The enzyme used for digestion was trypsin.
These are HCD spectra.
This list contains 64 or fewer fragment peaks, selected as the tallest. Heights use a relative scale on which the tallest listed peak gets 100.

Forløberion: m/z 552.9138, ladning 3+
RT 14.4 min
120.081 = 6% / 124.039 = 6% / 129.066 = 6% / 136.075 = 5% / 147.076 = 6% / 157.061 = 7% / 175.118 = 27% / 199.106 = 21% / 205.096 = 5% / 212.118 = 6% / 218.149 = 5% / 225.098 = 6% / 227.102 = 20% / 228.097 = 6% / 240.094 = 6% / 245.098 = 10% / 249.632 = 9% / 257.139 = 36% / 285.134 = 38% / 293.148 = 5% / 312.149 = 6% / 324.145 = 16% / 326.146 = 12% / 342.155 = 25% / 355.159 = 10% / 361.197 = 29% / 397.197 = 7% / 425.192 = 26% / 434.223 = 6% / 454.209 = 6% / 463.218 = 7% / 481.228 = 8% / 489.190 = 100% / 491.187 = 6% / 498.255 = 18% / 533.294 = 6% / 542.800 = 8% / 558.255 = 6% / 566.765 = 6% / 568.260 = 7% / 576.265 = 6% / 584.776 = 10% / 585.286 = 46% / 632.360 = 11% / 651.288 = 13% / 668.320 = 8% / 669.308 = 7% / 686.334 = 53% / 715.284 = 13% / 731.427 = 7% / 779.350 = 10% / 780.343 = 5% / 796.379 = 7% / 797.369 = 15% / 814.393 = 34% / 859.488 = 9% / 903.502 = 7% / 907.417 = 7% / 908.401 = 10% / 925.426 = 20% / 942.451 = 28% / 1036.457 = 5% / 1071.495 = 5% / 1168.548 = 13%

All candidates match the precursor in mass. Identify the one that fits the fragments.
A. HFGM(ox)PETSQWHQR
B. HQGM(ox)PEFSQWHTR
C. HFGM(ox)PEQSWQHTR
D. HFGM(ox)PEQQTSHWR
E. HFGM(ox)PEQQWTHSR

D (HFGM(ox)PEQQTSHWR). Matched fragment ions of the b and y series: 10 for A, 3 for B, 11 for C, 17 for D and 12 for E.

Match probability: 99%
Peak annotations: imm F = 120.081; y_1 = 175.118; internal PE-CO = 199.106; internal FG = 205.096; internal SH = 225.098; internal PE = 227.102; b_4^2 = 245.098; y_3^2 = 249.632; a_2 = 257.139; b_2 = 285.134; y_4^2 = 293.148; b_3-H2O = 324.145; internal TSH = 326.146; b_3 = 342.155; internal PEQ = 355.159; y_2 = 361.197; b_4-CH4SO = 425.192; y_7-NH3^2 = 463.218; y_3-NH3 = 481.228; b_4 = 489.190; y_3 = 498.255; y_4-NH3 = 568.260; y_9-NH3^2 = 576.265; y_9^2 = 584.776; y_4 = 585.286; b_6-CH4SO = 651.288; y_5-H2O = 668.320; y_5-NH3 = 669.308; y_5 = 686.334; b_6 = 715.284; b_7-CH4SO = 779.350; y_6-H2O = 796.379; y_6-NH3 = 797.369; y_6 = 814.393; y_7-NH3 = 925.426; y_7 = 942.451; y_8 = 1071.495; y_9 = 1168.548